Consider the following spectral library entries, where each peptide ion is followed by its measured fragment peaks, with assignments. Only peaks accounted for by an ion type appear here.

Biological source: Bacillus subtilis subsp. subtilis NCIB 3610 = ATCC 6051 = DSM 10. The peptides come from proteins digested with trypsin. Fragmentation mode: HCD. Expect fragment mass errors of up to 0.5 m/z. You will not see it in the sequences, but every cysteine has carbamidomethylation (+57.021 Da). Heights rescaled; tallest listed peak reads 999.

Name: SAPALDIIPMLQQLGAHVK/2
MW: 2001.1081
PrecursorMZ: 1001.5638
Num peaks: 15
256.1 377 b3
309.1 491 b4-H2O
327.1 773 b4
383.2 474 y3
537.2 999 b6-H2O
538.2 464 b6-H2O M+1
555.2 619 b6
556.2 300 b6 M+1
624.3 750 y6
650.3 790 b7-H2O
651.3 313 b7-H2O M+1
668.2 929 b7
669.3 464 b7 M+1
781.4 319 b8
880.6 296 y8
Probability: 0.99

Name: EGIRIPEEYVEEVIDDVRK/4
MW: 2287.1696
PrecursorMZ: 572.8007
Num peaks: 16
259.1 229 y4++
373.2 184 y6++
402.2 488 y3
487.3 209 y8++
517.2 205 y4
552.3 999 y9++ or b5-NH3
601.6 608 y10++
632.2 508 y5
633.3 215 y5 M+1
682.8 255 y11++
745.3 489 y6
746.3 199 y6 M+1
747.7 396 y12++
777.4 372 b7-H2O
844.4 246 y7
906.4 326 b8-H2O
Probability: 0.99

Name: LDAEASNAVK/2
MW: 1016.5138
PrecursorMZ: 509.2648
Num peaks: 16
201.1 605 a2
229.2 999 b2
246.2 111 y2
300.1 220 b3
317.2 85 y3
429.1 90 b4
431.1 89 y4
518.3 282 y5
589.3 844 y6
590.2 162 y6 M+1
789.3 974 y8
790.4 321 y8 M+1
843.4 91 a9
871.3 243 b9
904.4 707 y9
905.4 210 y9 M+1
Probability: 0.99